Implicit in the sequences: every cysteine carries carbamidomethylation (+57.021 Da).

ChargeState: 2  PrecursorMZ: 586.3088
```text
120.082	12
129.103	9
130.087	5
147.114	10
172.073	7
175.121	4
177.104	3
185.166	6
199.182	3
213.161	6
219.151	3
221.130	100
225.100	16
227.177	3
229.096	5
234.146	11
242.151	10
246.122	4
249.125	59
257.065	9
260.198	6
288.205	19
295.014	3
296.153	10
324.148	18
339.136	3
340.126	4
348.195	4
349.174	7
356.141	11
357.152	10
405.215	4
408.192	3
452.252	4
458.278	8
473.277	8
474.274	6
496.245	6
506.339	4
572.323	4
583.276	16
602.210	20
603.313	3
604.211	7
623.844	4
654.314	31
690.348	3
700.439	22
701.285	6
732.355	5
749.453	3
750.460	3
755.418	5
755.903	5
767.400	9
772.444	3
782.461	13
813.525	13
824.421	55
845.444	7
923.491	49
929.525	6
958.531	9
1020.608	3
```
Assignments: 147.114 y1 +K, 234.146 y2 +S, 349.174 y3 +D, 496.245 y4 +F, 583.276 y5 +S, 654.314 y6 +A, 767.400 y7 +I, 824.421 y8 +G, 923.491 y9 +V, 249.125 b2 +TF, 348.195 b3 +V, 405.215 b4 +G, 129.103 y1-H2O, 130.087 y1-NH3, 221.130 a2, 242.151 internal GIA, 120.082 imm F
Peptide: TFVGIASFDSK - 0.99
Molecular formula: C54H82N12O17; Monoisotopic mass: 1170.5921 Da; Explained intensity: 55%; Protein: Calcium-activated chloride channel regulator 2 (CLCA2, Q9UQC9); Location: 347-357; Protein's organism: Homo sapiens; Observed mass: 1170.603 Da

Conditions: The analysed material came from Homo sapiens. Fragmented by HCD.